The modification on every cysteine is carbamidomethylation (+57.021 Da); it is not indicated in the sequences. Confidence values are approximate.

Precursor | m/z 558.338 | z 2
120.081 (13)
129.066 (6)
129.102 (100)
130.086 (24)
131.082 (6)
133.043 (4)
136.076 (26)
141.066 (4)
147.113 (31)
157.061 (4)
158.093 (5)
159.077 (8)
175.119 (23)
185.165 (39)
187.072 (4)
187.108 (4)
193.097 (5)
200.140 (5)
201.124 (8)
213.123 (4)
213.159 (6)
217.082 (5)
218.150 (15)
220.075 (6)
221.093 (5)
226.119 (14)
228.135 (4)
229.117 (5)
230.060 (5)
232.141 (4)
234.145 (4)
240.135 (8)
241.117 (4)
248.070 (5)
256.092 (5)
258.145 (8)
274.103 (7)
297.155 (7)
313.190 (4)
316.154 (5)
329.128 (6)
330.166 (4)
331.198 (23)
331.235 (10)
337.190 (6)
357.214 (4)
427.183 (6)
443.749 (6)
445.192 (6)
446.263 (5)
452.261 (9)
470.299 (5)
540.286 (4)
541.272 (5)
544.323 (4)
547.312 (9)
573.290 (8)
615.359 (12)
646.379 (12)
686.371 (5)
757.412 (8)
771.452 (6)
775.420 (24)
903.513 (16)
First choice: LVKEVTDLAK
Probability: 99%
Other contenders: nothing close
Mods: none | Matched intensity: 54% | Backbone bonds with an ion: 8 of 9 | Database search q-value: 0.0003 | Measured neutral mass: 1114.661 Da | Residues the ladder does not order: L1-V2
Peak labels: 129.102 is y1-H2O; 130.086 is y1-NH3; 147.113 is y1; 185.165 is a2; 200.140 is y2-H2O; 201.124 is y2-NH3; 213.159 is b2; 218.150 is y2; 316.154 is int. VTD; 330.166 is int. EVT; 331.235 is y3; 357.214 is int. VKE; 443.749 is y8-NH3^2; 445.192 is int. EVTD; 446.263 is y4; 452.261 is y8^2; 470.299 is b4; 547.312 is y5; 646.379 is y6; 757.412 is y7-H2O; 775.420 is y7; 903.513 is y8

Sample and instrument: The enzyme used for digestion was trypsin. Fragmentation: HCD; instrument: Q Exactive.